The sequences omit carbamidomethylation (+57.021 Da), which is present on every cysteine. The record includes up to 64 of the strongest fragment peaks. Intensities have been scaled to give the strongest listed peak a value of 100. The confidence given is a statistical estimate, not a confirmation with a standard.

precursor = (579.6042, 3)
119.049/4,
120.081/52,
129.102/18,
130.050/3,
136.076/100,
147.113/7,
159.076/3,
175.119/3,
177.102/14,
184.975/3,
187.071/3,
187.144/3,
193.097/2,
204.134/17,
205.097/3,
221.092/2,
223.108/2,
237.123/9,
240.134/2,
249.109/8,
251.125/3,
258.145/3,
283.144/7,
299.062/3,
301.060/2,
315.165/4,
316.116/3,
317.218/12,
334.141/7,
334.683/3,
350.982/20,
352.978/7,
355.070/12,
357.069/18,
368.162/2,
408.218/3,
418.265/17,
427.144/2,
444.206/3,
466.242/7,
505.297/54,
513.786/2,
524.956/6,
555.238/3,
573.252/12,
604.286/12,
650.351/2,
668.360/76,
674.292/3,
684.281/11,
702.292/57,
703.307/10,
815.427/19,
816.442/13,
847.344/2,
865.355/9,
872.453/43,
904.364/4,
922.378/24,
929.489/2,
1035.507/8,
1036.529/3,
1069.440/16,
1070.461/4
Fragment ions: 147.113: y1; 204.134: y2; 317.218: y3; 418.265: y4; 505.297: y5; 668.360: y6; 334.683: y6^2; 815.427: y7; 408.218: y7^2; 872.453: y8; 1035.507: y9; 258.145: b2; 315.165: b3; 444.206: b4; 573.252: b5; 702.292: b6; 865.355: b7; 922.378: b8; 1069.440: b9; 129.102: y1-18; 650.351: y6-18; 703.307: y12-17^2; 240.134: b2-18; 555.238: b5-18; 684.281: b6-18; 847.344: b7-18; 904.364: b8-18; 159.076: int(EG-28); 177.102: int(GF-28); 187.071: int(EG); 193.097: int(YG-28); 205.097: int(GF); 221.092: int(YG); 316.116: int(EGE); 368.162: int(YGF); 120.081: imm F; 136.076: imm Y
Putative peptide: KEGEEEYGFYSTLGK, high
Modifications: none
Monoisotopic mass: 1735.7941 Da
Precursor error: -1.9 ppm
Intensity explained: 79%
Protein: Probable tRNA methyltransferase 9B (TRMT9B, Q9P272)
Neutral mass: 1735.791 Da
Order not shown by the fragments: K1-E2

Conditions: Species: Homo sapiens. Fragmentation technique: HCD.